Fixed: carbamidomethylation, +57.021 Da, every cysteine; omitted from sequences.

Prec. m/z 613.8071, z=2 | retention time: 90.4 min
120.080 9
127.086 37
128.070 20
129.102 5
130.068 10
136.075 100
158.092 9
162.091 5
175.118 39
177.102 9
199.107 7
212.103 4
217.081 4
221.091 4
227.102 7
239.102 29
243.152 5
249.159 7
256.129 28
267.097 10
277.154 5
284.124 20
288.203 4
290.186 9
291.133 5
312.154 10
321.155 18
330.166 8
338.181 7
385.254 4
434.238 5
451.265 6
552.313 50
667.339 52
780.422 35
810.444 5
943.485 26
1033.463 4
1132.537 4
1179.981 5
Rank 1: (+26.02)-QEYLDTLYR
P(correct): 90%
Explained intensity: 75%
Backbone bonds with an ion: 7 of 8
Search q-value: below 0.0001
Source protein: Eukaryotic translation initiation factor 3 subunit E (EIF3E, P60228)
Protein positions: 125-133
Observed mass: 1225.600 Da
Order not shown by the fragments: Q1-E2
Matched peaks: 127.09 (a(1)); 136.08 (imm. Y); 158.09 (y(1)-NH3); 175.12 (y(1)); 217.08 (internal DT); 249.16 (internal YL-CO); 256.13 (a(2)); 267.10 (b(2)-NH3); 277.15 (internal YL); 284.12 (b(2)); 312.15 (internal LDT-H2O); 321.16 (y(2)-NH3); 330.17 (internal LDT); 338.18 (y(2)); 434.24 (y(3)-NH3); 451.27 (y(3)); 552.31 (y(4)); 667.34 (y(5)); 780.42 (y(6)); 943.49 (y(7))

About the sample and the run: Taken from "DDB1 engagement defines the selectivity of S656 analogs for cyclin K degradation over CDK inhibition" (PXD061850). This one is from Homo sapiens. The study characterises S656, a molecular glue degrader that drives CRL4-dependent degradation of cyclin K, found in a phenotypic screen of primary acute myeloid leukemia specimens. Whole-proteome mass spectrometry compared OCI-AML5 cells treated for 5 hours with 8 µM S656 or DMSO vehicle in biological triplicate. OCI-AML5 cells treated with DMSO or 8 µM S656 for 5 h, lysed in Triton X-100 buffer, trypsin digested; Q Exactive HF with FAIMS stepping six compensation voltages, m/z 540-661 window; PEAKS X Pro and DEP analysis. Sample conditions: strain: OCI-AML5; material: cells. Protein cleavage by trypsin. Peptides were fragmented with HCD and the spectra were recorded on Q Exactive HF.